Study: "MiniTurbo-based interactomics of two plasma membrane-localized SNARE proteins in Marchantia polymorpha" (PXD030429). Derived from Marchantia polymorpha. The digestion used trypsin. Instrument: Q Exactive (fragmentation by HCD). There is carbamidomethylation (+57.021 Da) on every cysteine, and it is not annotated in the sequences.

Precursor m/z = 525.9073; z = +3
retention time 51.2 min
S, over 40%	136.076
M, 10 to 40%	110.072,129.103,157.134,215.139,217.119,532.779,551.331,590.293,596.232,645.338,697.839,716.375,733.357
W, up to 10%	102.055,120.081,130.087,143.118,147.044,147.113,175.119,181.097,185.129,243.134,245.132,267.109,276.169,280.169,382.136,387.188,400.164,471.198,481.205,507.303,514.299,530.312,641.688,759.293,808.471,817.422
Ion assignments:
- 136.076: immonium Y
- 596.232: b5
- 110.072: immonium H
- 129.103: y1-H2O
- 716.375: y6
- 645.338: y5
- 147.113: y1
- 267.109: b2
- 530.312: y4
- 481.205: b4
- 759.293: b6
- 471.198: internal ADFH
- 817.422: y7
- 120.081: immonium F
- 130.087: y1-NH3
- 382.136: b3
- 400.164: internal DFH
- 102.055: immonium E
ID: HEDVDYTADFHVK
P(correct): 99%
Competing matches: none
Mods: none
Elemental formula: C70H98N18O24
Bonds covered: 9 of 12
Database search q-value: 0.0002
Measured neutral mass: 1574.700 Da
Residues the ladder does not order: H1-E2, F10-V12